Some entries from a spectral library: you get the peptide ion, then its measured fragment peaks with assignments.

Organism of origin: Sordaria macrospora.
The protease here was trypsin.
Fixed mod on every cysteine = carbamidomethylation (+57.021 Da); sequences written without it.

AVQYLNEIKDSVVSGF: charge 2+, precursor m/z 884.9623
x=126.473 y=7.1
x=129.102 y=15.4
x=136.076 y=14.1 = Y immonium
x=143.118 y=34.6 = a2
x=145.061 y=16.2 = int(SG)
x=159.113 y=9.4 = int(SV-CO)
x=166.086 y=94.3 = y1
x=171.113 y=40.4 = b2
x=177.102 y=10.9
x=187.108 y=21.7 = int(SV)
x=213.086 y=5.5
x=223.107 y=49.6 = y2
x=226.118 y=17.0
x=228.134 y=13.4 = int(VQ)
x=244.093 y=11.1 = int(NE)
x=244.129 y=6.4 = int(KD)
x=264.135 y=11.9
x=284.125 y=7.6
x=292.128 y=22.0 = y3-H2O
x=299.171 y=100.0 = b3
x=310.139 y=44.6 = y3
x=357.176 y=14.4 = int(LNE)
x=391.196 y=13.0 = y4-H2O
x=405.214 y=6.4 = int(QYL)
x=409.207 y=15.0 = y4
x=430.234 y=12.9
x=462.236 y=35.2 = b4
x=529.299 y=22.0
x=547.328 y=6.2
x=575.316 y=20.7 = b5
x=605.333 y=6.5
x=616.317 y=5.7
x=622.323 y=7.8 = b11-H2O²⁺
x=622.821 y=22.8 = b11-NH3²⁺
x=631.825 y=11.7
x=672.345 y=8.9 = b6-NH3
x=744.372 y=5.9
x=786.396 y=9.6
x=801.382 y=12.9 = b7-NH3
x=818.399 y=39.1 = b7
x=838.427 y=32.4 = y8
x=914.451 y=17.4 = b8-NH3
x=931.476 y=22.3 = b8
x=952.504 y=14.5
x=1032.021 y=5.5
x=1032.541 y=8.0
x=1062.532 y=6.1 = y10-H2O
x=1073.523 y=9.0
x=1081.550 y=6.3
x=1174.595 y=12.5 = b10
x=1194.581 y=10.4 = y11
x=1195.609 y=22.3
x=1243.618 y=16.1 = b11-H2O
x=1244.640 y=46.4
x=1245.606 y=5.7
x=1261.625 y=17.6 = b11
x=1262.650 y=33.8
x=1308.676 y=16.0
x=1342.688 y=7.0 = b12-H2O
x=1343.700 y=26.3 = b12-NH3
x=1360.692 y=6.6 = b12
x=1361.711 y=33.6
x=1460.754 y=6.0
x=1471.725 y=15.6
Reliability: 0.99

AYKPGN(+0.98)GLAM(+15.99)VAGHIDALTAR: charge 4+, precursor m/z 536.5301
x=155.118 y=6.2
x=167.093 y=6.4 = int(GH-CO)
x=171.113 y=6.1 = int(GL)
x=175.119 y=14.5 = y1
x=195.088 y=12.9 = int(GH)
x=199.180 y=71.4
x=202.053 y=8.6
x=207.113 y=38.4 = a2
x=219.080 y=15.8 = int(AM(+15.99))
x=219.116 y=12.3 = int(M(+15.99)V-CO)
x=227.175 y=60.2
x=235.111 y=9.5 = b2
x=246.156 y=6.1 = y2
x=247.111 y=5.9 = int(M(+15.99)V)
x=254.149 y=5.6
x=266.125 y=18.6 = int(AGH)
x=270.107 y=13.1 = int(PGN(+0.98))
x=292.165 y=6.4 = int(YK)
x=318.147 y=12.5 = int(AM(+15.99)V)
x=327.129 y=13.9 = int(PGN(+0.98)G)
x=330.178 y=5.5 = y3-NH3
x=337.198 y=6.3
x=340.259 y=19.5
x=344.158 y=5.5
x=347.204 y=21.2 = y3
x=365.194 y=10.2 = int(VAGH)
x=379.208 y=6.4 = int(AGHI)
x=412.219 y=11.8
x=426.906 y=5.9
x=437.220 y=5.1 = b9²⁺
x=440.213 y=15.1 = int(PGN(+0.98)GL)
x=447.259 y=9.8
x=455.225 y=24.2
x=460.290 y=11.3 = y4
x=493.242 y=6.5
x=511.254 y=10.2 = int(PGN(+0.98)GLA)
x=531.324 y=59.1 = y5
x=567.304 y=5.2
x=568.307 y=26.7
x=573.307 y=5.8
x=594.300 y=6.8 = y18³⁺
x=619.303 y=51.3
x=646.352 y=100.0 = y6
x=671.344 y=22.8 = y13²⁺
x=671.857 y=10.0
x=689.326 y=46.4 = b7
x=732.387 y=38.9
x=759.437 y=79.5 = y7
x=774.416 y=26.8 = a8
x=784.398 y=10.3 = b8-H2O
x=786.394 y=6.3
x=802.407 y=32.8 = b8
x=845.474 y=17.8
x=846.474 y=64.6
x=873.444 y=12.8 = b9
x=896.492 y=62.3 = y8
x=953.515 y=93.6 = y9
x=959.550 y=6.8
x=1024.547 y=94.7 = y10
x=1123.616 y=80.0 = y11
x=1206.658 y=28.2 = y12-CH4SO
x=1270.659 y=49.0 = y12
x=1277.689 y=55.8 = y13-CH4SO
x=1780.886 y=9.4 = y18
Reliability: 0.90

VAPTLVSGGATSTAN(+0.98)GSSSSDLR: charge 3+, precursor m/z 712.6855
x=153.065 y=2.6
x=171.076 y=3.3
x=171.112 y=9.5 = b2
x=173.056 y=2.5 = int(N(+0.98)G)
x=173.092 y=3.0 = int(AT)
x=175.119 y=4.6 = y1
x=181.097 y=5.4 = int(PT-H2O)
x=198.481 y=1.4
x=199.108 y=5.2 = int(PT)
x=202.082 y=2.4 = int(SGG)
x=242.114 y=1.4
x=288.203 y=42.1 = y2
x=294.181 y=7.9 = int(PTL-H2O)
x=312.192 y=7.4 = int(PTL)
x=351.204 y=2.1 = b4-H2O
x=356.156 y=4.7
x=374.166 y=5.3
x=383.272 y=4.8
x=403.231 y=1.5 = y3
x=411.259 y=14.1 = int(PTLV)
x=418.719 y=2.3
x=454.301 y=2.5 = a5
x=462.205 y=2.2 = y9²⁺
x=464.285 y=4.7 = b5-H2O
x=482.299 y=10.6 = b5
x=490.266 y=6.6 = y4
x=526.228 y=2.9
x=545.229 y=2.8
x=553.368 y=1.5 = a6
x=563.355 y=1.5 = b6-H2O
x=577.296 y=13.3 = y5
x=581.368 y=14.8 = b6
x=582.363 y=1.7
x=664.324 y=20.7 = y6
x=683.373 y=10.1
x=737.411 y=1.9
x=751.358 y=24.3 = y7
x=766.405 y=5.9
x=784.414 y=12.2
x=790.362 y=1.4 = y8-H2O
x=808.380 y=30.1 = y8
x=835.440 y=11.0
x=853.439 y=5.2
x=853.463 y=7.1 = b10
x=905.390 y=10.3 = y9-H2O
x=907.379 y=1.6
x=918.466 y=5.7
x=923.403 y=100.0 = y9
x=936.478 y=14.0
x=954.484 y=7.6
x=955.510 y=2.3
x=976.423 y=7.8 = y10-H2O
x=994.444 y=39.7 = y10
x=1025.528 y=2.4
x=1077.461 y=2.4 = y11-H2O
x=1095.487 y=11.3 = y11
x=1107.584 y=1.6
x=1125.576 y=1.5
x=1146.494 y=4.9
x=1147.509 y=6.3
x=1182.533 y=9.6 = y12
x=1283.548 y=4.0 = y13
x=1555.639 y=2.0
x=2136.070 y=4.8
Reliability: 0.99

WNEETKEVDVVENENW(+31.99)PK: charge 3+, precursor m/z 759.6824
x=159.081 y=31.9
x=170.060 y=12.1
x=174.054 y=3.3
x=187.087 y=4.2
x=187.108 y=5.0 = int(VD-CO)
x=201.124 y=5.6 = int(EV-CO)
x=215.102 y=9.3 = int(VD)
x=226.082 y=5.3 = int(NE-H2O)
x=226.155 y=6.3 = y2-H2O
x=229.118 y=5.6 = int(EV)
x=230.151 y=4.0 = int(TK)
x=244.092 y=7.6 = int(NE)
x=244.165 y=29.4 = y2
x=284.103 y=21.5 = b2-NH3
x=301.130 y=9.5 = b2
x=314.170 y=3.7 = int(VDV)
x=373.135 y=3.7 = int(NEE)
x=413.145 y=4.4 = b3-NH3
x=427.194 y=13.2
x=430.170 y=4.3 = b3
x=445.208 y=20.6 = y3-NH3
x=462.235 y=6.7 = y3
x=469.170 y=3.2
x=472.243 y=5.0 = int(KEVD)
x=542.181 y=4.9 = b4-NH3
x=557.737 y=4.2 = b9-NH3²⁺
x=566.251 y=9.1 = b9²⁺
x=571.307 y=6.5
x=573.290 y=4.9
x=576.283 y=14.6 = y4
x=643.234 y=6.5 = b5-NH3
x=672.362 y=5.6
x=687.309 y=4.9 = y5-H2O
x=705.333 y=12.9
x=748.330 y=3.3
x=802.331 y=7.9 = y6-NH3
x=819.363 y=48.2 = y6
x=820.355 y=4.2
x=830.351 y=4.1
x=831.376 y=7.8
x=899.387 y=3.7 = b7-H2O
x=900.367 y=12.2 = b7-NH3
x=917.398 y=9.4 = b7
x=930.396 y=23.8 = y7-H2O
x=931.381 y=12.5 = y7-NH3
x=945.413 y=5.4
x=948.410 y=100.0 = y7
x=959.374 y=4.6
x=999.439 y=7.0 = b8-NH3
x=1016.473 y=8.6 = b8
x=1030.441 y=5.5 = y8-NH3
x=1045.969 y=4.1 = y17²⁺
x=1047.471 y=57.6 = y8
x=1113.477 y=3.6 = b9-H2O
x=1114.466 y=25.9 = b9-NH3
x=1131.497 y=36.2 = b9
x=1146.540 y=11.9 = y9
x=1213.533 y=9.7 = b10-NH3
x=1230.562 y=19.3 = b10
x=1244.526 y=3.3 = y10-NH3
x=1261.565 y=19.5 = y10
x=1329.612 y=3.5
x=1360.635 y=8.5 = y11
x=1489.677 y=8.1 = y12
Reliability: 0.90